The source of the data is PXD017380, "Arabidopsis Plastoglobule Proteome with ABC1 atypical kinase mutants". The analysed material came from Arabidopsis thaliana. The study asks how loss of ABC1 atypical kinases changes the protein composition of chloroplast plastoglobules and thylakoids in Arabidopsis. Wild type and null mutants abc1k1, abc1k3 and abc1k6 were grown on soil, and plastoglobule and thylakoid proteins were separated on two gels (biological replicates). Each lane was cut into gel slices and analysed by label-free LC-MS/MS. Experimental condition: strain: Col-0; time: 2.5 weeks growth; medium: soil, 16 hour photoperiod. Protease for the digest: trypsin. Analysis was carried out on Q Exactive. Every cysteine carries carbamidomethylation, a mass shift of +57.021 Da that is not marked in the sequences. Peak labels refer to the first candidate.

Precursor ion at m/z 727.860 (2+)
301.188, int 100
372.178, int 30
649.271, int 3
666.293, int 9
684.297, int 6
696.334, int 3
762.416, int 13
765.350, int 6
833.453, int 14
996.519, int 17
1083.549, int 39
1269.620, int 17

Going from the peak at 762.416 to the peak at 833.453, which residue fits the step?
Spacing 71.037 -> alanine (A), residue mass 71.037.

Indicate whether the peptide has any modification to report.
No, none to report.

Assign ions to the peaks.
y3 at 301.188, y7 at 762.416, y8 at 833.453, y9 at 996.519, y10 at 1083.549, y11 at 1269.620

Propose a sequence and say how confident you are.
NAWSYATNFVPGK, probability 99%